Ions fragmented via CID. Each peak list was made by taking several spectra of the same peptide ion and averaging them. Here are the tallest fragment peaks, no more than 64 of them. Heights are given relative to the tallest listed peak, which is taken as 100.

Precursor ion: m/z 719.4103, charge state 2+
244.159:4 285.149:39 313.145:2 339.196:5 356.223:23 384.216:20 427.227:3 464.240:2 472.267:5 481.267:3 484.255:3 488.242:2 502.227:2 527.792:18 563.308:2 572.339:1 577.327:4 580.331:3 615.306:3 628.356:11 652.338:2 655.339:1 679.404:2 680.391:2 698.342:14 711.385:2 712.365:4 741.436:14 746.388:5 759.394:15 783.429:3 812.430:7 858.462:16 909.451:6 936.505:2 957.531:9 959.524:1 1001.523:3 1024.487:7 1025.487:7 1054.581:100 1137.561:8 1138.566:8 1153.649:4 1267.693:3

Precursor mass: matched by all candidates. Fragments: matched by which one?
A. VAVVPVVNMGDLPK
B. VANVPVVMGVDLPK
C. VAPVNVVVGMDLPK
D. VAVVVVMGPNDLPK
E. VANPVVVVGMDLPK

Answer: B

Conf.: near certain, 99%
Marked peaks:
244.159 y2
472.267 y4
628.356 y6
759.394 y7
858.462 y8
957.531 y9
1054.581 y10
527.792 y10++
1153.649 y11
577.327 y11++
1267.693 y12
285.149 b3
384.216 b4
481.267 b5
580.331 b6
679.404 b7
464.240 b5-NH3
563.308 b6-NH3
356.223 a4
427.227 internal-PVVM
484.255 internal-PVVMG